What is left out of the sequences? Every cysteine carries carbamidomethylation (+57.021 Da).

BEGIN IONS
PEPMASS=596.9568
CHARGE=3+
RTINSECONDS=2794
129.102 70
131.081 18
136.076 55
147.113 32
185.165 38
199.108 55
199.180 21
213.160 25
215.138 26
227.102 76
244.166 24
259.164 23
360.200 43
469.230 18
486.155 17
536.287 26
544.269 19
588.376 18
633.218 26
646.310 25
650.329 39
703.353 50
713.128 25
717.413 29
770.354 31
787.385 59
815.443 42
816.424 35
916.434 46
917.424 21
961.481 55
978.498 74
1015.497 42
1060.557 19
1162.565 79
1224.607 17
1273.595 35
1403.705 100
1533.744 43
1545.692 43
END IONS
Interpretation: GTPEIEFVEHNGANFK
Confidence: 99%
Chemical formula: C80H117N21O26; Precursor mass error: +0.4 ppm; Explained intensity: 38%; Source protein: Acylglycerol lipase (CAALFM_C109980CA, A0A1D8PEQ8); Position in protein: 12-27; Protein's organism: Candida albicans; Precursor neutral mass: 1787.849 Da; Order not fixed by the main ion series: G1-T2, E4-I5, G12-F15
Annotated peaks: 147.113 -> y1 | 536.287 -> y5 | 650.329 -> y6 | 787.385 -> y7 | 916.434 -> y8 | 1015.497 -> y9 | 1162.565 -> y10 | 646.310 -> y11++ | 1533.744 -> y13 | 544.269 -> y14+++ | 129.102 -> y1-H2O | 770.354 -> y7-NH3 | 1273.595 -> y11-H2O | 131.081 -> a2 | 469.230 -> internal PEIE

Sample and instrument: Sample source (organism): Candida albicans. Conditions of this sample: strain: T0; genotype: wild type; material: cells; medium: YPD; time: exponential phase (OD 1.0-1.5). The digestion used trypsin. These spectra were measured on Q Exactive.